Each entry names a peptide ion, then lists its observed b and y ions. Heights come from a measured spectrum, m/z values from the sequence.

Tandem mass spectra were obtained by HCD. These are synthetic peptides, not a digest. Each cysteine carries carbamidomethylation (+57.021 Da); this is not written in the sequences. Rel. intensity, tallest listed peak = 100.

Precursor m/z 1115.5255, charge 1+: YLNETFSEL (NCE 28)
pico m/z 277.155, int. 42 [b2];
pico m/z 348.177, int. 17 [y3];
pico m/z 391.198, int. 100 [b3];
pico m/z 495.245, int. 25 [y4];
pico m/z 520.240, int. 87 [b4];
pico m/z 596.293, int. 23 [y5];
pico m/z 621.288, int. 78 [b5];
pico m/z 768.356, int. 59 [b6];
pico m/z 839.378, int. 12 [y7];
pico m/z 855.388, int. 21 [b7];
pico m/z 984.431, int. 44 [b8]

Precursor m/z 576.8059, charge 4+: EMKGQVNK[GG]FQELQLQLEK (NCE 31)
pico m/z 147.113, int. 25 [y1];
pico m/z 259.153, int. 3 [y4++];
pico m/z 276.155, int. 13 [y2];
pico m/z 315.695, int. 6 [y5++];
pico m/z 389.185, int. 2 [b3];
pico m/z 389.239, int. 39 [y3];
pico m/z 436.266, int. 5 [y7++];
pico m/z 446.207, int. 5 [b4];
pico m/z 517.298, int. 41 [y4];
pico m/z 564.817, int. 4 [y9++];
pico m/z 574.265, int. 17 [b5];
pico m/z 577.653, int. 22 [y13+++];
pico m/z 588.795, int. 8 [b9++];
pico m/z 630.382, int. 100 [y5];
pico m/z 652.824, int. 8 [b10++];
pico m/z 673.334, int. 10 [b6];
pico m/z 717.346, int. 21 [b11++];
pico m/z 758.441, int. 93 [y6];
pico m/z 773.888, int. 7 [b12++];
pico m/z 816.441, int. 5 [y12++];
pico m/z 871.525, int. 17 [y7];
pico m/z 1000.567, int. 11 [y8]

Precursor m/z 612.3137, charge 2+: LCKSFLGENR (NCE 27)
pico m/z 175.119, int. 13 [y1];
pico m/z 274.122, int. 52 [b2];
pico m/z 289.162, int. 11 [y2];
pico m/z 402.217, int. 8 [b3];
pico m/z 418.204, int. 6 [y3];
pico m/z 475.226, int. 30 [y4];
pico m/z 475.756, int. 68 [y8++];
pico m/z 489.249, int. 10 [b4];
pico m/z 555.772, int. 65 [y9++];
pico m/z 588.310, int. 27 [y5];
pico m/z 636.317, int. 9 [b5];
pico m/z 735.378, int. 37 [y6];
pico m/z 822.410, int. 100 [y7];
pico m/z 950.505, int. 71 [y8];
pico m/z 1049.508, int. 5 [b9]

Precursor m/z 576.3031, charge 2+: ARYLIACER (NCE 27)
pico m/z 175.119, int. 100 [y1];
pico m/z 228.146, int. 23 [b2];
pico m/z 304.162, int. 3 [y2];
pico m/z 391.209, int. 7 [b3];
pico m/z 464.192, int. 8 [y3];
pico m/z 504.293, int. 4 [b4];
pico m/z 535.229, int. 31 [y4];
pico m/z 540.785, int. 10 [y8++];
pico m/z 617.377, int. 23 [b5];
pico m/z 648.313, int. 30 [y5];
pico m/z 688.414, int. 25 [b6];
pico m/z 761.397, int. 25 [y6];
pico m/z 848.445, int. 5 [b7];
pico m/z 924.461, int. 59 [y7];
pico m/z 977.487, int. 38 [b8]

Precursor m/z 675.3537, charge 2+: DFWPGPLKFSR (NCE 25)
pico m/z 263.103, int. 10 [b2];
pico m/z 449.182, int. 15 [b3];
pico m/z 451.266, int. 100 [y8++];
pico m/z 544.306, int. 40 [y9++];
pico m/z 617.840, int. 15 [y10++];
pico m/z 804.473, int. 10 [y7];
pico m/z 901.525, int. 95 [y8]

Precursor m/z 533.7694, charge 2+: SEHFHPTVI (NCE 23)
pico m/z 132.102, int. 12 [y1];
pico m/z 217.082, int. 8 [b2];
pico m/z 231.170, int. 30 [y2];
pico m/z 332.218, int. 1 [y3];
pico m/z 354.141, int. 14 [b3];
pico m/z 368.164, int. 1 [b6++];
pico m/z 418.688, int. 58 [b7++];
pico m/z 425.732, int. 45 [y7++];
pico m/z 429.271, int. 55 [y4];
pico m/z 468.222, int. 100 [b8++];
pico m/z 490.253, int. 3 [y8++];
pico m/z 501.209, int. 10 [b4];
pico m/z 566.330, int. 4 [y5];
pico m/z 638.268, int. 62 [b5];
pico m/z 713.398, int. 12 [y6];
pico m/z 735.321, int. 3 [b6];
pico m/z 836.369, int. 23 [b7];
pico m/z 850.457, int. 12 [y7];
pico m/z 935.437, int. 14 [b8]

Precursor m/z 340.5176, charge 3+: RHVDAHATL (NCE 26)
pico m/z 132.102, int. 17 [y1];
pico m/z 147.587, int. 13 [b2++];
pico m/z 197.121, int. 2 [b3++];
pico m/z 233.150, int. 17 [y2];
pico m/z 254.635, int. 9 [b4++];
pico m/z 290.154, int. 3 [b5++];
pico m/z 294.167, int. 38 [b2];
pico m/z 358.683, int. 100 [b6++];
pico m/z 393.236, int. 2 [b3];
pico m/z 394.202, int. 25 [b7++];
pico m/z 441.246, int. 1 [y4];
pico m/z 444.725, int. 10 [b8++];
pico m/z 508.263, int. 27 [b4];
pico m/z 512.283, int. 1 [y5];
pico m/z 579.300, int. 66 [b5];
pico m/z 627.310, int. 4 [y6];
pico m/z 716.359, int. 4 [b6]

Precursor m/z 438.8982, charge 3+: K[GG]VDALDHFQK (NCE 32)
pico m/z 147.113, int. 38 [y1];
pico m/z 275.171, int. 16 [y2];
pico m/z 280.153, int. 35 [y4++];
pico m/z 337.666, int. 13 [y5++];
pico m/z 342.214, int. 6 [b2];
pico m/z 394.208, int. 24 [y6++];
pico m/z 422.240, int. 52 [y3];
pico m/z 429.727, int. 39 [y7++];
pico m/z 447.227, int. 7 [b7++];
pico m/z 457.241, int. 13 [b3];
pico m/z 487.241, int. 100 [y8++];
pico m/z 528.278, int. 18 [b4];
pico m/z 536.775, int. 51 [y9++];
pico m/z 559.299, int. 53 [y4];
pico m/z 674.326, int. 66 [y5];
pico m/z 756.389, int. 6 [b6];
pico m/z 787.410, int. 33 [y6];
pico m/z 858.447, int. 24 [y7];
pico m/z 893.448, int. 2 [b7];
pico m/z 973.474, int. 44 [y8];
pico m/z 1072.542, int. 12 [y9]

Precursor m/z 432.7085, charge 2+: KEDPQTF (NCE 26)
pico m/z 166.086, int. 100 [y1];
pico m/z 258.145, int. 3 [b2];
pico m/z 267.134, int. 79 [y2];
pico m/z 299.645, int. 14 [b5++];
pico m/z 350.169, int. 11 [b6++];
pico m/z 373.172, int. 65 [b3];
pico m/z 470.225, int. 8 [b4];
pico m/z 492.245, int. 9 [y4];
pico m/z 598.283, int. 73 [b5];
pico m/z 699.331, int. 40 [b6]